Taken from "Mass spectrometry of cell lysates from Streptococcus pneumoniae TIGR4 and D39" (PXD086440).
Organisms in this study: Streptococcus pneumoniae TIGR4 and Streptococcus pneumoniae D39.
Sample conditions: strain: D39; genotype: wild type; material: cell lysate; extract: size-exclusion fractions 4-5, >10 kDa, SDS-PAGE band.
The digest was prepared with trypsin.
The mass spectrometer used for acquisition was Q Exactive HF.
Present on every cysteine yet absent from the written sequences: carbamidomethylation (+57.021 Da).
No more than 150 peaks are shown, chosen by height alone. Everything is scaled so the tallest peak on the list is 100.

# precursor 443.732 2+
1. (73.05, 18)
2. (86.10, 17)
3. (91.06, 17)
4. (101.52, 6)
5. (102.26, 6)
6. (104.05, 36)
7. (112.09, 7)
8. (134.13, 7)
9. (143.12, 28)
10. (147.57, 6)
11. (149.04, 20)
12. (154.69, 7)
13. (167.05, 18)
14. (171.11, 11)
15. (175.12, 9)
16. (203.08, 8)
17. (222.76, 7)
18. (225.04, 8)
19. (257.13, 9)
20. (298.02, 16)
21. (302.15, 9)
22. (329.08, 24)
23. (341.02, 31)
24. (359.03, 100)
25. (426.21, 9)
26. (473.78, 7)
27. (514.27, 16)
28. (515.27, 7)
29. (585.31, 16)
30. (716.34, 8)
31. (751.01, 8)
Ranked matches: {"GLMAAPNGR": "99%"}
Modified residues: none | Matched intensity: 35% | Bonds covered: 4 of 8 | Protein: DNA-directed RNA polymerase subunit beta' (rpoC, Q04IK7) | Protein's organism: Streptococcus pneumoniae | Measured neutral mass: 885.449 Da
Labelled peaks: 86.10 imm(L/I); 104.05 imm(M); 112.09 imm(R-NH3); 143.12 a2; 171.11 b2; 175.12 y1; 302.15 b3; 426.21 b5-H2O; 514.27 y5; 515.27 y5 iso1; 585.31 y6; 716.34 y7